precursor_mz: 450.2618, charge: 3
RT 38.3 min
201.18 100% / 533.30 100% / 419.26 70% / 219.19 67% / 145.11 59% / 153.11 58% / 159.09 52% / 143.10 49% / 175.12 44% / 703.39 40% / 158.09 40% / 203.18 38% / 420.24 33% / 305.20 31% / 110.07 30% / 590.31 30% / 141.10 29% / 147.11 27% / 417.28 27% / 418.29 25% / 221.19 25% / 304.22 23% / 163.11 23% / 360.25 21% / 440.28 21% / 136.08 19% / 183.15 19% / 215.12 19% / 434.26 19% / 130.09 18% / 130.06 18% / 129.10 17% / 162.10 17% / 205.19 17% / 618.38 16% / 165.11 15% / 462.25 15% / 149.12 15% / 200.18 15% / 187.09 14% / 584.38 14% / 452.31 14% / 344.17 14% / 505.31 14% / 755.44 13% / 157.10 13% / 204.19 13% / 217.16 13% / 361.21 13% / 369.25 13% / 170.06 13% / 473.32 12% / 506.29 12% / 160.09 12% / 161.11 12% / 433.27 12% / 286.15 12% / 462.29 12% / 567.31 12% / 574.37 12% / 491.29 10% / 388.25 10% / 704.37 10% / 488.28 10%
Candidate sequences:
- (itraq8)-NNIIQTWR (0.98)
Elemental formula: C53[13C]7H97N18[15N]O16; Calculated mass: 1347.7566 Da; Precursor error: +5.2 ppm; Share of listed intensity explained: 27%; Bond coverage: 6 of 7; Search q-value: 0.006; From protein: Glycine--tRNA ligase (GARS1, P41250); Protein positions: 159-166; Precursor neutral mass: 1347.764 Da; Order not fixed by the main ion series: T6-W7
Fragment matches:
158.09: y1-NH3
159.09: imm(W)
175.12: y1
344.17: y2-NH3
419.26: b1
462.25: y3
505.31: a2
533.30: b2
590.31: y4
618.38: a3
703.39: y5

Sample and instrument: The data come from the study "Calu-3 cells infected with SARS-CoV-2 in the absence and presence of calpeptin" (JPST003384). The biological source of the sample is Homo sapiens. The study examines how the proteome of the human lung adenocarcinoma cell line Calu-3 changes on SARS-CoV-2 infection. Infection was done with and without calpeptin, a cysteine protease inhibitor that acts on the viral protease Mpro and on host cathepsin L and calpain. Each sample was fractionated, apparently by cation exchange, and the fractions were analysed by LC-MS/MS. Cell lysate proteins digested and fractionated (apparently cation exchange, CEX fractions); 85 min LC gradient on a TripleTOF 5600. Experimental condition: strain: Calu-3; material: cells. The peptides result from digestion with trypsin. These spectra were measured on TripleTOF 5600.